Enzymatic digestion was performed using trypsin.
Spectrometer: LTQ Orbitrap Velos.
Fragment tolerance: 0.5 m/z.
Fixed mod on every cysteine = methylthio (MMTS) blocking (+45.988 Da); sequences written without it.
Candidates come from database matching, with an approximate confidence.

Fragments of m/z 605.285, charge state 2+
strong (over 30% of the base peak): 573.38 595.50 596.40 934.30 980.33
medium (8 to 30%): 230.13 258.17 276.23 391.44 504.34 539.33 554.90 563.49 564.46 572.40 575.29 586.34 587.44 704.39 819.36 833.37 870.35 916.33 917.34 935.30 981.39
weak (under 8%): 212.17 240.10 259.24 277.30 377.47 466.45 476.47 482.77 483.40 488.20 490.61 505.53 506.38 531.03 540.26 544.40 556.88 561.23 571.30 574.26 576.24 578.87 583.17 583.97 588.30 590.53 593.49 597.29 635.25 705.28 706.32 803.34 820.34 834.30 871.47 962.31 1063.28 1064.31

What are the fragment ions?
934.30,b8
980.33,y8
276.23,y2
981.39,y8 iso1
833.37,y7
935.30,b8 iso1
916.33,b8-18
258.17,y2-18
575.29,y5
819.36,b7
391.44,y3
230.13,b2
554.90,y9^2
704.39,y6
504.34,y4
706.32,b6
635.25,b5
834.30,y7 iso1
820.34,b7 iso1
506.38,b4
212.17,b2-18
576.24,y5 iso1
505.53,y4 iso1
962.31,y8-18
488.20,b4-18

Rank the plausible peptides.
TKM(ox)EEAIDEK (high)

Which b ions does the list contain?
b2, b4, b5, b6, b7 and b8.

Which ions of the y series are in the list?
y2, y3, y4, y5, y6, y7, y8 and y9.